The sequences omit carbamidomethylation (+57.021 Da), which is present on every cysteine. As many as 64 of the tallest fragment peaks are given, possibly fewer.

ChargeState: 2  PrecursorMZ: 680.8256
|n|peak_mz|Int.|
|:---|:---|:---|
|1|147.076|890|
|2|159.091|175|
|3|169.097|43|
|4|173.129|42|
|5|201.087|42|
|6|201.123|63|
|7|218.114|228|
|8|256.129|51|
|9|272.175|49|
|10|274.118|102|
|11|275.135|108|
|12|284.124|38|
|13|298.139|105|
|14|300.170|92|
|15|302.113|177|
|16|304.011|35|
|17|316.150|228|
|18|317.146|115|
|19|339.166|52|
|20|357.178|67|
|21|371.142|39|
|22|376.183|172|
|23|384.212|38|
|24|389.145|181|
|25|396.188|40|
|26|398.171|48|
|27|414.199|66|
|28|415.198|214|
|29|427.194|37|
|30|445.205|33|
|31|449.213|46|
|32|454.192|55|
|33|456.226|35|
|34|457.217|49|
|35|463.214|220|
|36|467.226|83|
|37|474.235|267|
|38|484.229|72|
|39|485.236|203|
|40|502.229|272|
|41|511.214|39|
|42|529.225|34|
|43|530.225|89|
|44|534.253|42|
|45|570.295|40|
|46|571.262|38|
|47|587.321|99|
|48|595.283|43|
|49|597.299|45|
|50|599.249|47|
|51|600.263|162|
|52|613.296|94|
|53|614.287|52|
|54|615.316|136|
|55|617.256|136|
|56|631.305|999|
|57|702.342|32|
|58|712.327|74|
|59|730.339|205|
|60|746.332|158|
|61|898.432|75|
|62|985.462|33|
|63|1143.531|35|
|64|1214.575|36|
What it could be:
#1 EQALEELVACAQ (50%)
#2 something unlisted (50%)
Observed mass: 1359.637 Da
Fragment annotation: 147.076 y1+, 218.114 y2+, 201.087 y2-NH3+, 1214.575 b11+, 1143.531 b10+

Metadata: Sample: Bos taurus. The study asks how a high versus moderate plane of nutrition from 2 to 12 weeks of age affects the proteome of the hypothalamic arcuate nucleus in dairy bull calves, in the context of earlier reproductive development. Arcuate nucleus tissue was collected at 12 weeks of age from calves in both diet groups and analysed by label-free proteomics, alongside miRNA and mRNA sequencing. Sample details: material: hypothalamic arcuate nucleus. Protein digestion was performed with trypsin. Fragment spectra were generated by HCD and measured on Q Exactive HF.